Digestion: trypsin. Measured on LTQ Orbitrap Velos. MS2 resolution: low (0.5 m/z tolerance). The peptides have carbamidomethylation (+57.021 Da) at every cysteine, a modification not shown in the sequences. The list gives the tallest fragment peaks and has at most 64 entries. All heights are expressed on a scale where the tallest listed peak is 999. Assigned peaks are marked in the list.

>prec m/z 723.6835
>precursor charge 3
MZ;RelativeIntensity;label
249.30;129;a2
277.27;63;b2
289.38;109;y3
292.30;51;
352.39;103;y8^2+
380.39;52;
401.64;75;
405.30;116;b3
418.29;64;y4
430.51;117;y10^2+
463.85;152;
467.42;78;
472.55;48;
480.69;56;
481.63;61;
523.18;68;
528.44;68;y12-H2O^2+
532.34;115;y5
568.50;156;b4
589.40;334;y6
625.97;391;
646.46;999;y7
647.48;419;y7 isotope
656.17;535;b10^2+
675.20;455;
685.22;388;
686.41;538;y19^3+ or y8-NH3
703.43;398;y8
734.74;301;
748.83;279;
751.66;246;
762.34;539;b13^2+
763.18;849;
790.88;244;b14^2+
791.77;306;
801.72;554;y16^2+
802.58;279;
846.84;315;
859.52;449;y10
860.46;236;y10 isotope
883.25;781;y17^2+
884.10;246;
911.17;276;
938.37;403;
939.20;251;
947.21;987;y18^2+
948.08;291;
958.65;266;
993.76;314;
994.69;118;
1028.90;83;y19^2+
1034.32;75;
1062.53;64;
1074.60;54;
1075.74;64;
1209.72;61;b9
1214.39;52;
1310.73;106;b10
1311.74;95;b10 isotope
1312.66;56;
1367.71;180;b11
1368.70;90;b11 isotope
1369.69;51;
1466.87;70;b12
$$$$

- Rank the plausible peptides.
  1) LYQYYLDHLTGVGGGNEGGR | 0.99

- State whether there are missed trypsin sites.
  There are none.

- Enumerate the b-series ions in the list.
  b2, b3, b4, b9, b10, b11, b12, b13 and b14.

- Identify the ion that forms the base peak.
  The ion observed at m/z 646.46 is y7. It represents the last 7 residues (GGNEGGR), charge 1+.